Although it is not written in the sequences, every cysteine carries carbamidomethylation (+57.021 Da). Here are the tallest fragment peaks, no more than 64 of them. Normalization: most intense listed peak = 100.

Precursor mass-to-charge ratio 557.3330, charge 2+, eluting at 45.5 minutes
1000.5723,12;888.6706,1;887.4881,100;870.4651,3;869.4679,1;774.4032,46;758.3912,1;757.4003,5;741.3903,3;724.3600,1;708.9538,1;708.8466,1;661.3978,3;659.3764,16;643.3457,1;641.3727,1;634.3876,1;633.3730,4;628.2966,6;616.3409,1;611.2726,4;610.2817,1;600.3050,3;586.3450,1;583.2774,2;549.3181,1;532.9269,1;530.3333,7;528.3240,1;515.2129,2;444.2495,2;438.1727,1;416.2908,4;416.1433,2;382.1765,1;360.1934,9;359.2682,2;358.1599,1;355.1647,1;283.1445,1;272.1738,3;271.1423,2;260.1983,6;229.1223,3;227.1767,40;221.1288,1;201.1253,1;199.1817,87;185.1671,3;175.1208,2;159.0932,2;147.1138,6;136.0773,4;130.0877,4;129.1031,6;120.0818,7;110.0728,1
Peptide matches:
* LLLDENGVLK (confidence 99%)
Calculated monoisotopic mass: 1112.6441 Da; Bonds covered: 9 of 9; Protein match: Cyclin-dependent kinase 7 (CDK7, P50613); Species: Homo sapiens; Precursor neutral mass: 1112.651 Da; Order not fixed by the main ion series: none
Fragment annotation:
1000.5723,12 "y9";888.6706,1 "none";887.4881,100 "y8";870.4651,3 "y8-NH3";869.4679,1 "none";774.4032,46 "y7";758.3912,1 "none";757.4003,5 "none";741.3903,3 "none";724.3600,1 "none";708.9538,1 "none";708.8466,1 "none";661.3978,3 "none";659.3764,16 "y6";643.3457,1 "none";641.3727,1 "none";634.3876,1 "none";633.3730,4 "none";628.2966,6 "none";616.3409,1 "none";611.2726,4 "none";610.2817,1 "none";600.3050,3 "none";586.3450,1 "none";583.2774,2 "none";549.3181,1 "none";532.9269,1 "none";530.3333,7 "y5";528.3240,1 "none";515.2129,2 "none";444.2495,2 "y8++";438.1727,1 "none";416.2908,4 "y4";416.1433,2 "int DENG";382.1765,1 "none";360.1934,9 "none";359.2682,2 "y3";358.1599,1 "none";355.1647,1 "none";283.1445,1 "none";272.1738,3 "none";271.1423,2 "int NGV";260.1983,6 "y2";229.1223,3 "none";227.1767,40 "b2";221.1288,1 "none";201.1253,1 "none";199.1817,87 "a2";185.1671,3 "none";175.1208,2 "none";159.0932,2 "none";147.1138,6 "y1";136.0773,4 "none";130.0877,4 "y1-NH3";129.1031,6 "y1-H2O";120.0818,7 "none";110.0728,1 "none"

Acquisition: The sample was obtained from Homo sapiens. The spectra were recorded with HCD fragmentation.